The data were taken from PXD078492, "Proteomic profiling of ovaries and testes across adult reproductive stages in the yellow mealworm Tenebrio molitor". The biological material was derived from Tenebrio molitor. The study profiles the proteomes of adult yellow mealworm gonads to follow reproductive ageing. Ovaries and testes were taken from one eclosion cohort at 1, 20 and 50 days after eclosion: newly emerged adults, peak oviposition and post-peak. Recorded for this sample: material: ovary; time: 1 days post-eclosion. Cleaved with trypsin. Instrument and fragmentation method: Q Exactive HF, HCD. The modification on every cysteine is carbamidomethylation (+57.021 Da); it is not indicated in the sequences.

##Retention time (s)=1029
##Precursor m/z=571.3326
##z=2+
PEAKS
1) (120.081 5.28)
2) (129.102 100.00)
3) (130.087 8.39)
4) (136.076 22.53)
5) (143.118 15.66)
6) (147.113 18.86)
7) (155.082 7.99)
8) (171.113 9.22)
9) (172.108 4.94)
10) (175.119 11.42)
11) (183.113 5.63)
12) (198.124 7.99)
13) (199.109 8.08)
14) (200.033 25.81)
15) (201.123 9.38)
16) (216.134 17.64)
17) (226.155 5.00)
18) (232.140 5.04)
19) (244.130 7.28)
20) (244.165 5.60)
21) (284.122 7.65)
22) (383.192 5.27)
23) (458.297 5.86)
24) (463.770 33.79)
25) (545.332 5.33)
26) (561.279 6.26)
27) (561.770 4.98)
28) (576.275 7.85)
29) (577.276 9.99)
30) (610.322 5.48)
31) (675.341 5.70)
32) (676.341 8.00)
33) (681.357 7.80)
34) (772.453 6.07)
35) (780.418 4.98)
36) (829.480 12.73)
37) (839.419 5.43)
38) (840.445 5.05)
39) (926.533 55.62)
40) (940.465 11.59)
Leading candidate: SKPGEVVQAVK, 90%
Error: +0.3 ppm | Share of listed intensity explained: 54% | Bonds covered: 4 of 10 | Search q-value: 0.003 | Measured neutral mass: 1140.651 Da
Interpreted peaks:
y1-H2O 129.102
y9 926.533
y9^2 463.770
y1 147.113
b2 216.134
y8 829.480
y1-NH3 130.087
b2-NH3 199.109
b2-H2O 198.124
y7 772.453
PGEVVQ internal 610.322
PGEV internal 383.192